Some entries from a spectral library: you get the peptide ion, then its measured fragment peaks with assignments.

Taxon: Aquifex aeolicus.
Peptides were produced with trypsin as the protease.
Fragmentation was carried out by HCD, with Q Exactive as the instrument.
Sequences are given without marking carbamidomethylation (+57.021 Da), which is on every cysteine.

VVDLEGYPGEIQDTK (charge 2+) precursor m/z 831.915
BEGIN PEAKS
[152.056] 4
[171.149] 20 <a2>
[175.120] 5
[182.603] 4
[185.462] 4
[199.144] 9 <b2>
[201.124] 7 <DL-CO internal>
[229.118] 9 <DL internal>
[230.699] 4
[235.107] 10
[248.161] 6 <y2>
[263.102] 21
[314.170] 28 <b3>
[322.055] 4
[328.188] 5 <VDL internal>
[334.155] 4
[358.161] 9 <DLE internal>
[362.171] 17
[362.661] 4
[363.186] 8 <y3>
[379.636] 4
[427.258] 5 <b4>
[457.230] 7 <VDLE internal>
[463.210] 5
[537.091] 4
[588.310] 5
[604.330] 8 <y5>
[640.295] 7 <PGEIQD internal>
[677.316] 8
[776.381] 9 <b7>
[779.883] 17
[790.396] 7 <y7>
[823.881] 5
[869.432] 5 <y8-H2O>
[875.432] 6
[887.445] 100 <y8>
[1004.480] 8
[1050.512] 11 <y9>
[1107.532] 34 <y10>
[1132.533] 5
[1174.819] 5
[1189.575] 22
[1236.571] 10 <y11>
[1237.577] 12 <y11 13C>
[1464.688] 11 <y13>
END PEAKS
Reliability: 99%